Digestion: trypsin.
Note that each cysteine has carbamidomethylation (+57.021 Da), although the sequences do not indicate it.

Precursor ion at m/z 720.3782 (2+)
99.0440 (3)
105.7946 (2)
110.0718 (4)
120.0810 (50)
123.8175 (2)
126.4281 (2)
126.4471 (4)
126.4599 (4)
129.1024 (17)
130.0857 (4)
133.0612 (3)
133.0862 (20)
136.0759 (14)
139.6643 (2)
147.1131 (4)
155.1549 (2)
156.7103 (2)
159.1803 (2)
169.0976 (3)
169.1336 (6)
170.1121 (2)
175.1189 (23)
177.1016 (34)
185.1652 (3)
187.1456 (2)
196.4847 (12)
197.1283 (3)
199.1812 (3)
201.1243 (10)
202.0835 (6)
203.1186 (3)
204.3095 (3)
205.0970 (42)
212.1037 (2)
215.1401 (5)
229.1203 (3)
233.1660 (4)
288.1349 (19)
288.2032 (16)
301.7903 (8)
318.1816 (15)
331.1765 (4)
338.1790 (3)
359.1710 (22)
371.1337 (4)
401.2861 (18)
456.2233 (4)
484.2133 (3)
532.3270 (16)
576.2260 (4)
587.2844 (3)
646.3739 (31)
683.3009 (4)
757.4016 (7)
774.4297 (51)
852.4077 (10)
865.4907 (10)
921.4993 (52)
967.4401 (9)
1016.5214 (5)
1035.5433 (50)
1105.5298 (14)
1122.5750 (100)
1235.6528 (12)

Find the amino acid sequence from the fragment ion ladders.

The precursor appears at m/z 720.3782 with charge 2+; its neutral mass is 1438.742 Da.

y ladder as read from the C-terminus, with water plus a proton (19.018) as the base:
y1 175.1189: +156.1011 = R
y2 288.2032: +113.0843 = L/I
y3 401.2861: +113.0829 = L/I
y4 532.3270: +131.0409 = M
y5 646.3739: +114.0469 = N
y6 774.4297: +128.0558 = Q
y7 921.4993: +147.0696 = F
y8 1035.5433: +114.0440 = N
y9 1122.5750: +87.0317 = S
y10 1235.6528: +113.0778 = L/I
MH+ minus the last y ion: 204.10 = a gap, perhaps F + G

The b series is read from the N-terminus and starts from a proton (1.007):
b2 205.0970: +204.0897 = a gap, perhaps F + G
b3 318.1816: +113.0846 = L/I

These singly charged ions give only part of the sequence: [204.0897]LSNFQNMLLR. L is written for L/I.

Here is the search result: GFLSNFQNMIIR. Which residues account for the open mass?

204.0897 Da is GF, whose residues add up to 204.090.
Whole peptide: calculated 1438.739 Da, measured 1438.742.

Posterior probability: 0.99
Peak annotations: 175.12 is y1; 288.20 is y2; 401.29 is y3; 532.33 is y4; 646.37 is y5; 774.43 is y6; 921.50 is y7; 1035.54 is y8; 1122.58 is y9; 1235.65 is y10; 205.10 is b2; 318.18 is b3; 757.40 is y6-NH3; 177.10 is a2; 201.12 is internal-LS; 202.08 is internal-SN; 120.08 is immonium F